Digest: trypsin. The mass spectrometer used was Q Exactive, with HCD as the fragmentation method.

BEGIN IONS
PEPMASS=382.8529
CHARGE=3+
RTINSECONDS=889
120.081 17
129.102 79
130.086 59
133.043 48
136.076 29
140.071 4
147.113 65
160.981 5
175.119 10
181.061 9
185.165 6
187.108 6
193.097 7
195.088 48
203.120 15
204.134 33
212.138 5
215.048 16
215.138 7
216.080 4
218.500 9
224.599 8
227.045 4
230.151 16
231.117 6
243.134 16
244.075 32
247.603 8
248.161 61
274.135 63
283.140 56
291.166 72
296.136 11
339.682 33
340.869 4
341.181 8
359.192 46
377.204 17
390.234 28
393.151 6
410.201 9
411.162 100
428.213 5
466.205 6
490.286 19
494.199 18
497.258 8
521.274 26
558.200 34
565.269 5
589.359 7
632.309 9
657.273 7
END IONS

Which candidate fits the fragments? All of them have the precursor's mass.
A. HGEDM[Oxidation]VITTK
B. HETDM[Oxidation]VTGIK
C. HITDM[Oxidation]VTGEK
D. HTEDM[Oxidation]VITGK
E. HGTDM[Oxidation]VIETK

Result: E, HGTDM[Oxidation]VIETK. Series b and y, matched ions: 3 for A, 1 for B, 1 for C, 2 for D and 10 for E.

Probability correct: 99%
What each peak is: 147.113 y1; 248.161 y2; 377.204 y3; 490.286 y4; 589.359 y5; 195.088 b2; 296.136 b3; 411.162 b4; 558.200 b5; 657.273 b6; 129.102 y1-H2O; 130.086 y1-NH3; 230.151 y2-H2O; 359.192 y3-H2O; 393.151 b4-H2O; 494.199 b5-CH4SO; 215.138 int IE-CO; 243.134 int IE